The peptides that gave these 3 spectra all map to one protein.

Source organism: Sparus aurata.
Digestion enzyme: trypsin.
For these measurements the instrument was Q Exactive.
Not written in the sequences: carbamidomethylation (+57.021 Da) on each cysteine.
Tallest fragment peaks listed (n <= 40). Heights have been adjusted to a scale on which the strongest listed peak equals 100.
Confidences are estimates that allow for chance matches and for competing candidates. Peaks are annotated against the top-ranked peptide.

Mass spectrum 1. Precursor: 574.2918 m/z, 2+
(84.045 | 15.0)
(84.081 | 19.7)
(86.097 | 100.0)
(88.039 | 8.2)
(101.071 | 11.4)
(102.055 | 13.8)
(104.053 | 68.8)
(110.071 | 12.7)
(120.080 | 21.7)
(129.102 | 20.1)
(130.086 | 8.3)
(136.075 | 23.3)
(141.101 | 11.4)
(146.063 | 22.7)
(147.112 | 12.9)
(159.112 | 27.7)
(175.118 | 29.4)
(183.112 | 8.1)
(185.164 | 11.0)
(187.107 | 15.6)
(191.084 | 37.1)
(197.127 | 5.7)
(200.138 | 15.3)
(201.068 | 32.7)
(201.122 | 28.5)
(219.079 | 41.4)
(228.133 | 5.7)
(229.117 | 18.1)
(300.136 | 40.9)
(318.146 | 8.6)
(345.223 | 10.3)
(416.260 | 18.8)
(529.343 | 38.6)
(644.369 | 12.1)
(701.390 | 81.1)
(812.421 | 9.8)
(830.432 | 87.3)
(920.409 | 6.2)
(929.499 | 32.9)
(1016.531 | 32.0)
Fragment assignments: {"175.118": "y1 +R", "345.223": "y3 +GL", "416.260": "y4 +A", "529.343": "y5 +I", "644.369": "y6 +D", "701.390": "y7 +G", "830.432": "y8 +E", "929.499": "y9 +V", "1016.531": "y10 +S", "219.079": "b2 +MS", "318.146": "b3 +V", "812.421": "y8-H2O", "201.068": "b2-H2O", "300.136": "b3-H2O", "191.084": "a2", "159.112": "int(SV-CO)", "187.107": "int(SV)", "201.122": "int(VE-CO)", "229.117": "int(VE)", "84.045": "immonium E-H2O", "86.097": "immonium L/I", "88.039": "immonium D", "102.055": "immonium E", "104.053": "immonium M"}
Best match: MSVEGDIAGLR (prob. 99%)

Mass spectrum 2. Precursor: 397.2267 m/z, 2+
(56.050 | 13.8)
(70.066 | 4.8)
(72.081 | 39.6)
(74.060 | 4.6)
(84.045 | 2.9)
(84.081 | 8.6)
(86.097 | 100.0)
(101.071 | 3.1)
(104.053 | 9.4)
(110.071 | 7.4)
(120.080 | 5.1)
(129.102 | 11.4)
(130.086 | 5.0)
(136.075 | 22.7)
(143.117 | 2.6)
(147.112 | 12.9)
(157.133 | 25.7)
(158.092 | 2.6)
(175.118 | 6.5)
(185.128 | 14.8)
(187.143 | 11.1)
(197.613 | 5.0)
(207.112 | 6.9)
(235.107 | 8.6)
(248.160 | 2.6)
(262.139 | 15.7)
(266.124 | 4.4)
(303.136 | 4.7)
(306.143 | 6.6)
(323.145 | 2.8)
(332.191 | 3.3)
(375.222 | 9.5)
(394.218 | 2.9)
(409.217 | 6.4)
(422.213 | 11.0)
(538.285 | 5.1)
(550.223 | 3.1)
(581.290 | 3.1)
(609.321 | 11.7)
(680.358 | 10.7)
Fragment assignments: {"147.112": "y1 +K", "262.139": "y2 +D", "375.222": "y3 +L", "538.285": "y4 +Y", "609.321": "y5 +A", "680.358": "y6 +A", "185.128": "b2 +LA", "129.102": "y1-H2O", "130.086": "y1-NH3", "157.133": "a2", "207.112": "int(AY-CO)", "235.107": "int(AY)", "306.143": "int(AAY)", "84.081": "immonium K-NH3", "86.097": "immonium L/I", "136.075": "immonium Y"}
Best match: LAAYLDK (prob. 99%)

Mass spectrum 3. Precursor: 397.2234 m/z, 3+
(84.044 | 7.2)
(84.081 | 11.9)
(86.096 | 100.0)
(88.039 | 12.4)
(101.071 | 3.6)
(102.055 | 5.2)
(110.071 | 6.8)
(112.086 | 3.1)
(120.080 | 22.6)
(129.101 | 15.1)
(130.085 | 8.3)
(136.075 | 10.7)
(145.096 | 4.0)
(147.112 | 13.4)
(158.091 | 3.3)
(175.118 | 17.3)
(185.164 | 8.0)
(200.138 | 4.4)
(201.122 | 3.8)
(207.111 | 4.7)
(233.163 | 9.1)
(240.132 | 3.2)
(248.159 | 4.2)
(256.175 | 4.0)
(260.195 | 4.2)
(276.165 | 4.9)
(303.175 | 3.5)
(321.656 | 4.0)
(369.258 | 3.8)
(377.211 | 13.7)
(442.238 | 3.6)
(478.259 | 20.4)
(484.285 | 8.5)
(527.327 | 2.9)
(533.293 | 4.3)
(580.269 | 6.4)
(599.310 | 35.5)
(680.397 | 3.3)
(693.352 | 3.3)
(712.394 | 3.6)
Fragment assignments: {"175.118": "y1 +R", "276.165": "y2 +T", "377.211": "y3 +T", "478.259": "y4 +T", "256.175": "b2 +RV", "369.258": "b3 +L", "484.285": "b4 +D", "599.310": "b5 +D", "712.394": "b6 +L", "158.091": "y1-NH3", "120.080": "b2-NH3^2", "86.096": "immonium L/I", "88.039": "immonium D", "112.086": "immonium R-NH3"}
Best match: RVLDDLTTTR (prob. 99%)

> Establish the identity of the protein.
Keratin 97 (LOC115578798, A0A671TRP5).

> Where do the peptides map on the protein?
LAAYLDK (79-85), MSVEGDIAGLR (164-174), RVLDDLTTTR (175-184).

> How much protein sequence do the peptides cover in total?
Coverage = 28/430 residues = 7%.